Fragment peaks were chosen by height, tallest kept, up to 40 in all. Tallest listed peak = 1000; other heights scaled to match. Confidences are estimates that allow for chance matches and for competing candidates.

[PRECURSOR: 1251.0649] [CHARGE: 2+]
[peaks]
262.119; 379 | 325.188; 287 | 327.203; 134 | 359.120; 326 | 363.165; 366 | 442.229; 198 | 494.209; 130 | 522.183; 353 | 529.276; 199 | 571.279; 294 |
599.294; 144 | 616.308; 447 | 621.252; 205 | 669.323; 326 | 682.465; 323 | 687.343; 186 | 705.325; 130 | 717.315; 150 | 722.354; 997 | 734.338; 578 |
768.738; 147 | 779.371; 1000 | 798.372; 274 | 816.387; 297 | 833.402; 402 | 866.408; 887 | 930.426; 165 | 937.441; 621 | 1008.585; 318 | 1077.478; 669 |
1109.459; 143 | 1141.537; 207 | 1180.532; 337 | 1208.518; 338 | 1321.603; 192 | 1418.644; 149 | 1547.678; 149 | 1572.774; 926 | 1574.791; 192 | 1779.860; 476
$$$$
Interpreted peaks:
262.12 int. NF
325.19 int. PIN
327.20 b3
359.12 int. NDE
363.17 int. NFT
442.23 b4
494.21 y4-H2O
522.18 int. NDEY
571.28 b5
705.33 y6-NH3
717.32 b6-NH3
722.35 y6
734.34 b6
779.37 y7
816.39 b7-NH3
833.40 b7
866.41 y8
937.44 y9
1077.48 b9
1180.53 y11
1208.52 b10
1321.60 b11
1547.68 b13-NH3
Candidate sequences:
#1 LVNDEYVEDMLNEASGPINFTM	confident, 99%
PTMs: none
Calculated mass: 2500.1138 Da
Explained intensity: 66%
Bond coverage: 12 of 21
Organism: Nematostella vectensis
Precursor neutral mass: 2500.115 Da

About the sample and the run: The sample was sourced from Nematostella vectensis. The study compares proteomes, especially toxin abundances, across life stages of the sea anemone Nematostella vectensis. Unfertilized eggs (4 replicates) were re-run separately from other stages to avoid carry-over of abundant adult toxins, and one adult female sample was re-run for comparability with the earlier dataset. Protease: trypsin. Analysis was carried out on Q Exactive. Fragments with a clear isotope pattern were recalculated as singly charged ions.